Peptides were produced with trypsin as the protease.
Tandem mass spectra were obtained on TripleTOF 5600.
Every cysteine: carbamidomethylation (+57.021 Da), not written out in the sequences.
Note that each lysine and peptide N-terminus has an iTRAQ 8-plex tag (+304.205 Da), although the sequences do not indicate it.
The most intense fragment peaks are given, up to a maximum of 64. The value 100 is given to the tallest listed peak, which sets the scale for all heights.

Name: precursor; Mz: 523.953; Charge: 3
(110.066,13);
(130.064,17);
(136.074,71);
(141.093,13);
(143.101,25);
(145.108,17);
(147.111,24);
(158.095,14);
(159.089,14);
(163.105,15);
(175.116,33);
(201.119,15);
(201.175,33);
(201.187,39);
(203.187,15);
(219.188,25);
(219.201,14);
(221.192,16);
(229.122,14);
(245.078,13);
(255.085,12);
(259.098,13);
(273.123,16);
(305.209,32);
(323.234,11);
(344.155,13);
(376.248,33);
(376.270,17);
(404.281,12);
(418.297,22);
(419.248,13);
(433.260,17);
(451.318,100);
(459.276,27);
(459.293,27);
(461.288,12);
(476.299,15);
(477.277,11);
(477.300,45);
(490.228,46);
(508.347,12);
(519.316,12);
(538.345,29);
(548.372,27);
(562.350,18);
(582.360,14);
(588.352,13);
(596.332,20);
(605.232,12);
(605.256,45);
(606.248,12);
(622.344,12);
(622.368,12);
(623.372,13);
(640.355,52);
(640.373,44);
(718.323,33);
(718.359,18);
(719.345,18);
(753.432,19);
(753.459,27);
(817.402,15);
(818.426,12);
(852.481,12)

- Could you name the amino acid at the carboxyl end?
  R (arginine).

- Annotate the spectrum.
  immonium Y	136.074
b3	640.355
y4	490.228
y5	605.256
b2	477.300
y6	718.323
y1	175.116
b1	376.248
intact tag	305.209
b2-H2O	459.293
b4	753.432
y2-NH3	273.123
y7	817.402
y1-NH3	158.095
y3-NH3	344.155
b3-H2O	622.344

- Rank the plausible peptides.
  ATYLVLDEADR (very high)

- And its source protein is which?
  RNA helicase (Ahy_A06g027130, A0A445CMR5), residues 380 to 390; it is shared, with other genes numbering 1.

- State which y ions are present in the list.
  y1, y4, y5, y6 and y7.

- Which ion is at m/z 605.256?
  The signal at m/z 605.256 is annotated y5: the last 5 residues (DEADR), charge 1+.